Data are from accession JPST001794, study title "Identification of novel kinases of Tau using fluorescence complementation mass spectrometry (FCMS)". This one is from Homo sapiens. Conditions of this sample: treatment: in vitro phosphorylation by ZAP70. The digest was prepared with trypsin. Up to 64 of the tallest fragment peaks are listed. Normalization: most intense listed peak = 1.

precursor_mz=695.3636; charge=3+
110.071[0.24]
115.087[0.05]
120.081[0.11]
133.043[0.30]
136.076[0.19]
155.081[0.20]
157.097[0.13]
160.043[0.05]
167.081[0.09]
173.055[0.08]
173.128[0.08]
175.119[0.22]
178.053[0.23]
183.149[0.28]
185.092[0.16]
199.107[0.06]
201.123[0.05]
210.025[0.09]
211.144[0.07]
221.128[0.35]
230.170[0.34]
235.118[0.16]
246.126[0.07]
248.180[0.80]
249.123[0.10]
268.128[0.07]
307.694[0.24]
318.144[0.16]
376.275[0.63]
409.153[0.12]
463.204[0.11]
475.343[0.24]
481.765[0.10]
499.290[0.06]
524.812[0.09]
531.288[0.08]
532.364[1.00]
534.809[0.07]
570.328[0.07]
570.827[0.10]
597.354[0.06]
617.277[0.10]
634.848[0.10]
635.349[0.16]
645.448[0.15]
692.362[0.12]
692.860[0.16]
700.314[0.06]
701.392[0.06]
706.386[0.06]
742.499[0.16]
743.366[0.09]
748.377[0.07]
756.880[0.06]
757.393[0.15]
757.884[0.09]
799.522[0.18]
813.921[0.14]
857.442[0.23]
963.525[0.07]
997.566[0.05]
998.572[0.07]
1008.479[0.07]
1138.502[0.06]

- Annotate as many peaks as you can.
  376.275 y_1 +K(+229.16), 475.343 y_2 +V, 532.364 y_3 +G, 645.448 y_4 +I, 742.499 y_5 +P, 799.522 y_6 +G, 249.123 b_2 +TF, 409.153 b_3 +C(+57.02), 1138.502 b_12, 221.128 a_2, 463.204 internal PHGGGG, 110.071 imm. H, 120.081 imm. F, 133.043 imm. C(cam), 230.170 intact tag

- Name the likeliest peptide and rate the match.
  TFC(+57.02)IPHGGGGPGM(+15.99)GPIGVK(+229.16) (probable, 85%)

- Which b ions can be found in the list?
  b2, b3 and b12.

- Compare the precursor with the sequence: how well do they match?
  The mass error is +6.9 ppm, as the calculated m/z is 695.3588.